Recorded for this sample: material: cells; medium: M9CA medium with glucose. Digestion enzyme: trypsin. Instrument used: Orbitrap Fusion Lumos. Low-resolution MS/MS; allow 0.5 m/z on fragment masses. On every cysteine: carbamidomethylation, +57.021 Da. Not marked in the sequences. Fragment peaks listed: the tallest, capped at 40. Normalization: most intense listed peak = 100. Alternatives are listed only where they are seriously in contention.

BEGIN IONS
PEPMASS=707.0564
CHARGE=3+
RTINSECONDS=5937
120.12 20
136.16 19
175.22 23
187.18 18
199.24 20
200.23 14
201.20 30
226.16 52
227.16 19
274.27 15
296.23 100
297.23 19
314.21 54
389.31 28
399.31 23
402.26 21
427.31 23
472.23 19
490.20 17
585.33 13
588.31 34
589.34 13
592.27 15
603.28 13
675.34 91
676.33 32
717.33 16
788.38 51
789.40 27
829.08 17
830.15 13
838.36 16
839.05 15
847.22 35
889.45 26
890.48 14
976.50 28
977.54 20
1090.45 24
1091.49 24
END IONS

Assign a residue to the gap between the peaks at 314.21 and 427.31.
With a residue mass of 113.08, leucine or isoleucine (L/I) matches the gap of 113.10.

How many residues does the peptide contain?
18 amino acid residues.

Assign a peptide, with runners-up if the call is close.
LSIIPQYTLNSTLSWQVR
Certainty: high, 99%
Other possibilities: n/a

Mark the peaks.
Imm-Y = 136.16, y1 = 175.22, b2 = 201.20, y2 = 274.27, b3-H2O = 296.23, b3 = 314.21, a4 = 399.31, y3 = 402.26, b4 = 427.31, y4 = 588.31, y4 iso1 = 589.34, y5 = 675.34, y5 iso1 = 676.33, y6 = 788.38, y6 iso1 = 789.40, y14++ = 847.22, y7 = 889.45, y7 iso1 = 890.48, y8 = 976.50, y8 iso1 = 977.54, y9 = 1090.45

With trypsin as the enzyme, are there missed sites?
It has none.